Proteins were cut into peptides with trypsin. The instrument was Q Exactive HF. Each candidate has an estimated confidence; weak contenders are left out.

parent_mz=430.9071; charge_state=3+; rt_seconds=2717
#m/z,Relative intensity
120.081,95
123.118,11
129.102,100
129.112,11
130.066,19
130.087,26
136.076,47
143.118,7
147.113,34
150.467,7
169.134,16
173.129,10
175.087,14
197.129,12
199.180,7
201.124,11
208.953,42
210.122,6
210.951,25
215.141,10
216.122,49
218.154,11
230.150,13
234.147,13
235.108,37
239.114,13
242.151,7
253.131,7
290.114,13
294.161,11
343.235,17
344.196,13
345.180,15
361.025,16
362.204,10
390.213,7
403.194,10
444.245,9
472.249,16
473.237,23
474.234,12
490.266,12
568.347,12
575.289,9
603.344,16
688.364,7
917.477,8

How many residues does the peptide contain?
11 residues.

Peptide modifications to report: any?
No, none.

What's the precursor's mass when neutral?
That works out to 1289.699 Da: (m/z − 1.00728) × 3.

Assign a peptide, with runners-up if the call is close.
1. TKVDMLLQQSK (0.99)

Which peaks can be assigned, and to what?
129.102 y1-H2O+
130.087 y1-NH3+
147.113 y1+
230.150 b2+
234.147 y2+
344.196 y3-H2O+
345.180 y3-NH3+
362.204 y3+
444.245 b4+
472.249 y4-H2O+
473.237 y4-NH3+
490.266 y4+
575.289 b5+
603.344 y5+
688.364 b6+

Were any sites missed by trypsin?
The count is 1, after K2.

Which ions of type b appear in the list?
b2, b4, b5 and b6.